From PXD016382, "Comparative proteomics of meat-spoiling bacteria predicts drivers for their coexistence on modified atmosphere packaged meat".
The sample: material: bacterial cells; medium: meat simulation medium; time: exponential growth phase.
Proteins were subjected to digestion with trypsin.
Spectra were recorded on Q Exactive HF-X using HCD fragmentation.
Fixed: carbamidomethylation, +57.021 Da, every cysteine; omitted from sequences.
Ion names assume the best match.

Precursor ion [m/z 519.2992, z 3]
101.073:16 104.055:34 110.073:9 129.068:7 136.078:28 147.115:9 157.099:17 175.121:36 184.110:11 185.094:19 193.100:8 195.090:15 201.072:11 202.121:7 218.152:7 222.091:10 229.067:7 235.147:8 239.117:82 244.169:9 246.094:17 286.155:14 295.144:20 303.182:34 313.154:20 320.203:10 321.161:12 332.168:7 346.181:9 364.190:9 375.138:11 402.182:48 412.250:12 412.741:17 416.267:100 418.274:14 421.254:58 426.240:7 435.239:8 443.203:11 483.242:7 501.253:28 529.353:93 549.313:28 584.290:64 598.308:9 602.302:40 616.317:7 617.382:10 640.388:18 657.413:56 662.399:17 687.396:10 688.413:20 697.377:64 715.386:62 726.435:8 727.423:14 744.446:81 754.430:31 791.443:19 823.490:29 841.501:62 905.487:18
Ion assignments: y1 +R 175.12; y2 +Q 303.18; y3 +I 416.27; y4 +I 529.35; y5 +Q 657.41; y6 +S 744.45; y7 +P 841.50; y7^2 421.25; b2 +TH 239.12; b3 +Y 402.18; b4 +V 501.25; b5 +T 602.30; b6 +L 715.39; y2-NH3 286.16; y5-NH3 640.39; y6-H2O 726.44; y6-NH3 727.42; y7-H2O 823.49; y7-H2O^2 412.25; y7-NH3^2 412.74; b4-H2O 483.24; b5-H2O 584.29; b6-H2O 697.38; a6 687.40; PS-CO internal 157.10; PS internal 185.09; PSQ-H2O internal 295.14; PSQ internal 313.15; YVT-H2O internal 346.18; YVT internal 364.19; LPSQ internal 426.24; imm(Q) 101.07; imm(H) 110.07; imm(Y) 136.08
Peptide: THYVTLPSQIIQR, probability 99%
Chemical formula: C70H114N20O20
Calculated monoisotopic mass: 1554.8518 Da
Matched intensity: 75%
Cleavages seen: 11 of 12
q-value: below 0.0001
Protein match: ADP-dependent (S)-NAD(P)H-hydrate dehydratase (nnrD, A0AAW8RDM8)
Residues: 252-264
Precursor neutral mass: 1554.876 Da
Apparently also in the isolation window: MNEIMSLAK [z=2] - y1 147.12; y2 218.15; b2 246.09; b3 375.14; y4 418.27; y5 549.31; y6 662.40; y7 791.44; y8 905.49